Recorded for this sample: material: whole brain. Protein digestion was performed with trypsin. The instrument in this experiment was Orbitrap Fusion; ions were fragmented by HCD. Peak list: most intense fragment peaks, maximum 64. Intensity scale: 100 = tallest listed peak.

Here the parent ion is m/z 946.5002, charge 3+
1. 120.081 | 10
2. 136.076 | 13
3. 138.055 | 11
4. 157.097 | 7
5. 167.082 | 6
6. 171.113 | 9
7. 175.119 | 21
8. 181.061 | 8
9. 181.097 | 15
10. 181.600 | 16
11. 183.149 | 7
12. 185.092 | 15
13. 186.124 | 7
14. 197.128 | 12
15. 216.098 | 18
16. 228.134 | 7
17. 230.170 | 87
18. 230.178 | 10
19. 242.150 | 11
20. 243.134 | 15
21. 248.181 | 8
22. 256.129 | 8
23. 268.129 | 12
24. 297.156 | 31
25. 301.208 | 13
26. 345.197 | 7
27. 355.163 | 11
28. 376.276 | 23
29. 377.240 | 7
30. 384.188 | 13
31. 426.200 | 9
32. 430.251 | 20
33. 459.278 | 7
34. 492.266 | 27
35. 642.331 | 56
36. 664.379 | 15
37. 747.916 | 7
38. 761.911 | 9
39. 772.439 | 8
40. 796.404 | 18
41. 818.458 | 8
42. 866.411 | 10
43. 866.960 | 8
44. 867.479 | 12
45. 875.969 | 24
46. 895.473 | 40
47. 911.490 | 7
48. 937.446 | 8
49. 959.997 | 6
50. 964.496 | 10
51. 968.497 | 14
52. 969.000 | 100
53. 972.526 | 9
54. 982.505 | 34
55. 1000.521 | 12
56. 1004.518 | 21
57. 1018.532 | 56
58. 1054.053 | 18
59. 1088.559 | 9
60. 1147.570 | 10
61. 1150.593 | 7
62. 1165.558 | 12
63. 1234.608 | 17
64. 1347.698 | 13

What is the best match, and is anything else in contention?
(tmt)-AEPDPGVSPAQVLLSEPQEAAALYR (very high)

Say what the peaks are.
[(230.170, "tag ion"), (642.331, "b4"), (1018.532, "y9"), (895.473, "b7"), (982.505, "b8"), (297.156, "PAQ internal"), (175.119, "y1"), (430.251, "b2"), (796.404, "b6"), (1234.608, "y11"), (664.379, "y6"), (384.188, "SPAQ internal"), (301.208, "b1"), (1347.698, "y12"), (136.076, "Imm-Y"), (867.479, "a7"), (1000.521, "y9-H2O"), (355.163, "EPQ internal"), (964.496, "b8-H2O"), (1147.570, "y10"), (426.200, "PQEA internal"), (256.129, "SPA internal"), (1150.593, "b10")]